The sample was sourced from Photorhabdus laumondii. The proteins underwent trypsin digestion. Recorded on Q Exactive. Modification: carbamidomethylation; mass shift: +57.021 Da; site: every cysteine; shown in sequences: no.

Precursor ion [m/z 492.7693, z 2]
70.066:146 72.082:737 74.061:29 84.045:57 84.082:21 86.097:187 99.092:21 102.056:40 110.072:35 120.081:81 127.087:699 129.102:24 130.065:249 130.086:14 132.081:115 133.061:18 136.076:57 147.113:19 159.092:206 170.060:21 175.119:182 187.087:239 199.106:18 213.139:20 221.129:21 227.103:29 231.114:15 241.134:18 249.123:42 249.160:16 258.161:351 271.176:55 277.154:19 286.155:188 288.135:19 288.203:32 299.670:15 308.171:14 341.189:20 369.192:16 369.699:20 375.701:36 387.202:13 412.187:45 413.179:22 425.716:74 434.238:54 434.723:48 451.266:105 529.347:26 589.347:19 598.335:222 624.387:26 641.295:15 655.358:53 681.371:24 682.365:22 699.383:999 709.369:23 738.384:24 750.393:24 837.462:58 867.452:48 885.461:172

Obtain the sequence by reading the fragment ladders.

The precursor's neutral mass is 983.524 Da, given m/z 492.7693 and charge 2+.

The y-ion series, read from the C-terminus, with a start of 19.018 (water plus a proton):
y1 175.119: +156.101 = R
y2 288.203: +113.084 = L/I
y3 451.266: +163.063 = Y
y4 598.335: +147.069 = F
y5 699.383: +101.048 = T
y6 885.461: +186.078 = W
What remains between the final y ion and the whole peptide (MH+)? 99.07 = V

Start at 1.007 (a proton) and follow the b series from the N-terminus:
b2 286.155: +285.148 = a gap that could be E + R, or V + W
b3 387.202: +101.047 = T

The sequence assigned to this spectrum is VWTFYLR, and its computed mass is 983.523 Da. The ladders do not distinguish L from I.

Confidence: 99%
Peaks accounted for: 175.12 y1, 288.20 y2, 451.27 y3, 598.34 y4, 299.67 y4++, 699.38 y5, 885.46 y6, 286.16 b2, 387.20 b3, 271.18 y2-NH3, 434.24 y3-NH3, 681.37 y5-H2O, 341.19 y5-H2O++, 867.45 y6-H2O, 434.72 y6-NH3++, 369.19 b3-H2O, 258.16 a2, 221.13 internal TF-CO, 231.11 internal TF-H2O, 249.12 internal TF, 249.16 internal YL-CO, 277.15 internal YL, 288.14 internal WT, 412.19 internal TFY, 72.08 V immonium, 74.06 T immonium, 86.10 L/I immonium, 120.08 F immonium, 136.08 Y immonium, 159.09 W immonium, 682.37 y5-H2O 13C